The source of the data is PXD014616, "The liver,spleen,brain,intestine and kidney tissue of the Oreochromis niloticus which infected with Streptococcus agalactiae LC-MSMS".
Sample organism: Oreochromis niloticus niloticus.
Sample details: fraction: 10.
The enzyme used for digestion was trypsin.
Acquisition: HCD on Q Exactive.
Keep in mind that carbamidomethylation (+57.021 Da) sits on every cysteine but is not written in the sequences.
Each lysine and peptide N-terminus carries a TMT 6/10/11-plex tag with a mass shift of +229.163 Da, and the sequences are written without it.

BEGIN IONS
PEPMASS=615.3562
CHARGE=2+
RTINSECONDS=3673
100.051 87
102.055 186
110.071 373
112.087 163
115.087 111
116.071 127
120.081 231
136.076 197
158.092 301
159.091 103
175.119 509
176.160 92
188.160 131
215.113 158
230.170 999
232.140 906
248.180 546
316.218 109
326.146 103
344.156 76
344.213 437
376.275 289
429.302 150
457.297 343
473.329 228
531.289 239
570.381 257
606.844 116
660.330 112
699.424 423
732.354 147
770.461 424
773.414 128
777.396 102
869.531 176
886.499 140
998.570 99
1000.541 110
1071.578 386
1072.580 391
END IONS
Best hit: NLLEAVEGR (0.99)
Mods: only the fixed ones
Formula: C50[13C]4H93N14[15N]O17
Calculated mass: 1228.6978 Da
Cleavages seen: 8 of 8
Precursor neutral mass: 1228.698 Da
Order taken from the database: none
Fragment matches: 230.170 is intact tag | 232.140 is y2 | 175.119 is y1 | 344.213 is b1 | 770.461 is b5 | 699.424 is b4 | 457.297 is b2 | 158.092 is y1-NH3 | 570.381 is b3 | 531.289 is y5 | 102.055 is immonium E | 869.531 is b6 | 112.087 is immonium R-NH3 | 215.113 is y2-NH3 | 429.302 is a2 | 886.499 is y8 | 773.414 is y7 | 606.844 is p-NH3^2 | 660.330 is y6 | 316.218 is a1 | 998.570 is b7 | 344.156 is y3-NH3